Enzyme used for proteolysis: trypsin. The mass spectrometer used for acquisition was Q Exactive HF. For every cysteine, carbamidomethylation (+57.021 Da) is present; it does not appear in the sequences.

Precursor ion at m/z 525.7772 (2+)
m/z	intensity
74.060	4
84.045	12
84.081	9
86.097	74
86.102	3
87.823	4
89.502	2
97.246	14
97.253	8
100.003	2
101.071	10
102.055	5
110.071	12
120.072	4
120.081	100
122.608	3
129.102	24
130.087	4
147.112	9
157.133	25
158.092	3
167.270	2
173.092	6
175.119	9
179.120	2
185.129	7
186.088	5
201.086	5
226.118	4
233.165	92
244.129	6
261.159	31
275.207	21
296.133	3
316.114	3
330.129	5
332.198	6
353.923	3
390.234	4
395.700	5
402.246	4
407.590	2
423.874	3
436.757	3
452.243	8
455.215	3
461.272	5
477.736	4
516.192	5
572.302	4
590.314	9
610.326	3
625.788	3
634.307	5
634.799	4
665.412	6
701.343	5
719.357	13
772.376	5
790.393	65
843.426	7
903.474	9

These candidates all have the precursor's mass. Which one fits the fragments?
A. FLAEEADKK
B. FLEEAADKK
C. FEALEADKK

Choice A (FLAEEADKK).

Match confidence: 0.99
Ion assignments:
immonium F 120.081
a2 233.165
immonium L/I 86.097
y7 790.393
b2 261.159
LA-CO internal 157.133
y1-H2O 129.102
y2 275.207
y6 719.357
immonium E-H2O 84.045
y8 903.474
y5 590.314
y1 147.112
immonium K-NH3 84.081
y8++ 452.243
LA internal 185.129
DK internal 244.129
b3 332.198
AE-CO internal 173.092
y6-H2O 701.343
AE internal 201.086
AEE internal 330.129
y4 461.272
y7++ 395.700
y7-H2O 772.376
immonium E 102.055
y3 390.234
y1-NH3 130.087
y5-H2O 572.302
EAD internal 316.114